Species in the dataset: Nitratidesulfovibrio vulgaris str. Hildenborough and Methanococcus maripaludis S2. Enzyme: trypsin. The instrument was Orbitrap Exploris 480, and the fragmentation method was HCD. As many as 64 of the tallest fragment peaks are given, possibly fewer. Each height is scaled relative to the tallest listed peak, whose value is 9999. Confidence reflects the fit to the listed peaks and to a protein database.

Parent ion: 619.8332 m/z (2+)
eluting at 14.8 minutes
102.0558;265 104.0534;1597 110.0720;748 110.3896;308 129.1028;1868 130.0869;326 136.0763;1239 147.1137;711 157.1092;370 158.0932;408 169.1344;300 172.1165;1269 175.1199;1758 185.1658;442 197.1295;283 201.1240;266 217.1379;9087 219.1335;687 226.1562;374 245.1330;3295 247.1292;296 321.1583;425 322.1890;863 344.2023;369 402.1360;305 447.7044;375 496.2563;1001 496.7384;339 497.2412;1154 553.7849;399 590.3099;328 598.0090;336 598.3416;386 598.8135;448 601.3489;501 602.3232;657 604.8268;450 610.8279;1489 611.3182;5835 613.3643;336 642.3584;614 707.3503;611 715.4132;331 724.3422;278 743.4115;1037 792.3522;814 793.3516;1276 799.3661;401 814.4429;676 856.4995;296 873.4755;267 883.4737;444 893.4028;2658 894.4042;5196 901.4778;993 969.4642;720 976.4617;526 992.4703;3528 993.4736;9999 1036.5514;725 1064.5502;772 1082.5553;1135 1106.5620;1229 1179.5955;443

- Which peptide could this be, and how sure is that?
  RLGLSSEASYR, 99%

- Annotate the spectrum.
  611.3182: parent-NH3^2+; 175.1199: y1; 610.8279: parent-H2O^2+; 136.0763: immonium Y; 1082.5553: y10; 743.4115: b7; 496.2563: y4; 901.4778: b9; 1064.5502: b10; 1036.5514: a10; 969.4642: y9; 814.4429: b8; 883.4737: b9-H2O; 321.1583: y2-NH3; 158.0932: y1-NH3; 799.3661: y7; 157.1092: y1-H2O; 715.4132: a7; 102.0558: immonium E

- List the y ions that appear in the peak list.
  y1, y4, y7, y9 and y10.

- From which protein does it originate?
  Phenylalanine--tRNA ligase beta subunit (pheT, Q728S0, Nitratidesulfovibrio vulgaris), residues 351 to 361.

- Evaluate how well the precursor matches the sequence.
  Calculation gives m/z 619.8280, hence an error of +8.3 ppm.

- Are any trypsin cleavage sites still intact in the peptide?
  Cleavage did not occur after R1; the total is 1.